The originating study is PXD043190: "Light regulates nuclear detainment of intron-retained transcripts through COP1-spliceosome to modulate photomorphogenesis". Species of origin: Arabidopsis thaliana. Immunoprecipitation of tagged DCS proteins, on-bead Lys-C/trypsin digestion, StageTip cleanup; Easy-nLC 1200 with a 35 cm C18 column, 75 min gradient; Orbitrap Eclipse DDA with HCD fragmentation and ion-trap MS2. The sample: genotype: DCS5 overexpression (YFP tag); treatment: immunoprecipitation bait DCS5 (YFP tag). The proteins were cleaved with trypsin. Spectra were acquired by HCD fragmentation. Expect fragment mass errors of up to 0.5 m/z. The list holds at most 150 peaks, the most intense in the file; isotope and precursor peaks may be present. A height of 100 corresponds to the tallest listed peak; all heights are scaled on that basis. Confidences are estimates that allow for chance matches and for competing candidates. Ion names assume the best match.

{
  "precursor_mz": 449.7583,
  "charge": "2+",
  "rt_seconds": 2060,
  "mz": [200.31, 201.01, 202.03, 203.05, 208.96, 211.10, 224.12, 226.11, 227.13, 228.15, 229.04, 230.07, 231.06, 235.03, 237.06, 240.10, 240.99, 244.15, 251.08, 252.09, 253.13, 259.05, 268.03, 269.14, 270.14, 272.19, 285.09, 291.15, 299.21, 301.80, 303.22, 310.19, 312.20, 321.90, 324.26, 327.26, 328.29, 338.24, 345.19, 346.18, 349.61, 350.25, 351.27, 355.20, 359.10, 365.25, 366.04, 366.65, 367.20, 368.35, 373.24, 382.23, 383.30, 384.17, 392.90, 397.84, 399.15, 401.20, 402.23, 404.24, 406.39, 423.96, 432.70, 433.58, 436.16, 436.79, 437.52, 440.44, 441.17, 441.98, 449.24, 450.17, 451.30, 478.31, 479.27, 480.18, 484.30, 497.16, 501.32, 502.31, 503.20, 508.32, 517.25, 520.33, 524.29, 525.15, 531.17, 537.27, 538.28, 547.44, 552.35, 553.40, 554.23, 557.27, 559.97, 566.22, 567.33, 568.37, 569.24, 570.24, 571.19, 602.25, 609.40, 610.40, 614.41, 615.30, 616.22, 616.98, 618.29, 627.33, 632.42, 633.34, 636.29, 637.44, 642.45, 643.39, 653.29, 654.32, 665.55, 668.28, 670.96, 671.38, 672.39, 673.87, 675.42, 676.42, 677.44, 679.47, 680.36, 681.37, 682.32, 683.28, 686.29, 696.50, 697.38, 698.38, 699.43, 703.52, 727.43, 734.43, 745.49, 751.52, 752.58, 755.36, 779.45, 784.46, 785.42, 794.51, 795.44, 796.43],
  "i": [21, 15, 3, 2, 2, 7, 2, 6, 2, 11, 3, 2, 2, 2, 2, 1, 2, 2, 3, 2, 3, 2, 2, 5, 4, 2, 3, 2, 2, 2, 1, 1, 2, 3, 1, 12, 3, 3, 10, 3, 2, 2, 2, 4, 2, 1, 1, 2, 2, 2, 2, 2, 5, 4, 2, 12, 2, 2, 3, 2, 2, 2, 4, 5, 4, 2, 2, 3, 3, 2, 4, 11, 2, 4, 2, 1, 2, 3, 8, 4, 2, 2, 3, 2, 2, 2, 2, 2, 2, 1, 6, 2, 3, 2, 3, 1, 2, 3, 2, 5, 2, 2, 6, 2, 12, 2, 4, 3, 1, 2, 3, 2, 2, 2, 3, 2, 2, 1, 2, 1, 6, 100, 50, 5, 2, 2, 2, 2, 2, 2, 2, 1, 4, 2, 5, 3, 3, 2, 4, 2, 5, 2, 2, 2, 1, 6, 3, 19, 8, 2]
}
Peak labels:
* 345.19 = y4
* 501.32 = y5 +R
* 614.41 = y6 +L
* 671.38 = y7 +G
* 784.46 = y8 +L
* 228.15 = b2 +NL
* 285.09 = b3 +G
* 211.10 = b2-NH3
* 327.26 = y4-H2O or y7-H2O^2
* 615.30 = y6 iso1
* 672.39 = y7 iso1
* 785.42 = y8 iso1
Candidates:
1. NLGLRPGAT (very strong, 99%)
Molecular formula: C38H67N13O12
Monoisotopic mass: 897.5032 Da
Precursor error: -1.3 ppm
Bonds covered: 5 of 8
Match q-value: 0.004
Termini: one end was not made by the enzyme